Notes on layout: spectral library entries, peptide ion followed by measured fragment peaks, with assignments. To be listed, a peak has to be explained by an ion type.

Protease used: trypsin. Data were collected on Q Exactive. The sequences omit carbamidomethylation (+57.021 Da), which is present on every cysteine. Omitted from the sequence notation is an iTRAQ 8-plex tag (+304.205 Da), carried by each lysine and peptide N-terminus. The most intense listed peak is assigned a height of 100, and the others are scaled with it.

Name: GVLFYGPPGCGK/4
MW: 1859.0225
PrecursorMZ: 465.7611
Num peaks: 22
127.086 52 int(GP-CO)
133.043 22 imm C(cam)
136.075 90 imm Y
155.081 28 int(GP)
195.112 4 int(PP)
252.134 14 int(GPP)
305.208 18 cleaved tag
362.229 99 b1
411.721 18 y5++
433.303 44 a2
451.314 42 y1
460.247 32 y6++
461.299 100 b2
508.336 40 y2
546.384 9 a3
574.381 70 b3
668.365 9 y3
693.454 6 a4
721.449 27 b4
725.385 17 y4
822.437 30 y5
941.529 6 b6
Probability: 0.99

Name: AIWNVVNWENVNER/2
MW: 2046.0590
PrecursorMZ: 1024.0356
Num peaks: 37
112.087 2 imm R-NH3
158.092 2 y1-NH3
159.091 8 imm W
175.119 19 y1
214.118 4 int(NV)
244.092 3 int(EN)
301.130 5 int(WN)
304.160 3 y2
348.249 8 a1
376.245 100 b1
401.176 4 y3-NH3
418.203 5 y3
430.171 3 int(NWE)
461.334 13 a2
489.329 39 b2
517.269 4 y4
614.290 5 y5-NH3
631.316 14 y5
647.412 6 a3
675.408 8 b3
760.358 5 y6
789.450 17 b4
888.518 10 b5
946.438 6 y7
987.593 5 b6
1015.519 3 precursor-NH3++
1016.020 5 precursor-NH3++ M+1
1043.453 3 y8-NH3
1060.479 11 y8
1101.625 3 b7
1159.548 12 y9
1258.611 7 y10
1355.623 3 y11-NH3
1372.662 14 y11
1558.739 22 y12
1654.775 3 y13-NH3
1671.820 13 y13
Probability: 0.99

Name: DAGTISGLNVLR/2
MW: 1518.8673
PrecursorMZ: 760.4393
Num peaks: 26
158.092 10 y1-NH3
175.119 64 y1
271.177 10 y2-NH3
285.153 4 int(GLN)
305.209 10 cleaved tag
372.186 4 int(SGLN)
387.270 4 y3
420.235 100 b1
491.273 17 b2
548.294 11 b3
631.329 6 b4-H2O
649.346 6 b4
671.416 5 y6
744.408 5 b5-H2O
751.435 12 precursor-H2O++
758.455 22 y7
762.432 11 b5
849.462 5 b6
871.534 11 y8
906.476 17 b7
972.566 4 y9
1019.567 5 b8
1029.597 29 y10
1100.640 74 y11
1133.602 11 b9
1215.665 89 b10-NH3
Probability: 0.99

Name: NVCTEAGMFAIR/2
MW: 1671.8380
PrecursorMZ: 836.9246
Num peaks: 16
158.092 10 y1-NH3
175.118 79 y1
305.210 8 cleaved tag
419.252 100 b1
490.324 11 a2
518.320 19 b2
678.346 21 b3
765.403 34 y7
828.401 22 precursor-NH3++
894.442 9 y8
908.432 7 b5
995.485 22 y9
1036.490 13 b7
1155.519 43 y10
1167.525 11 b8
1254.583 32 y11
Probability: 0.99

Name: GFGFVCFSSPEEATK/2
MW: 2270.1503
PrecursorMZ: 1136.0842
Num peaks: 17
227.102 19 int(PE)
305.208 14 cleaved tag
362.231 80 b1
427.177 11 int(PEEA)
451.314 61 y1
481.305 40 a2
509.300 41 b2
552.362 38 y2
566.319 62 b3
623.395 33 y3
685.394 58 a4
713.387 100 b4
812.461 65 b5
972.476 15 b6
978.528 40 y6
1119.549 40 b7
1293.611 18 b9
Probability: 0.99